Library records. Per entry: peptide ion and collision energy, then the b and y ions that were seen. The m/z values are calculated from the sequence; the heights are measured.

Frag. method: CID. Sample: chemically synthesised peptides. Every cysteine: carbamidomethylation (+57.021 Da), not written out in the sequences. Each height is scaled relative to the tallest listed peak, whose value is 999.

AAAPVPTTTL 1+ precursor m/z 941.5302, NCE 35
410.240 (30) <b5>
532.298 (999) <y5>
608.340 (50) <b7>
709.388 (110) <b8>
728.419 (589) <y7>
799.456 (260) <y8>
810.436 (200) <b9>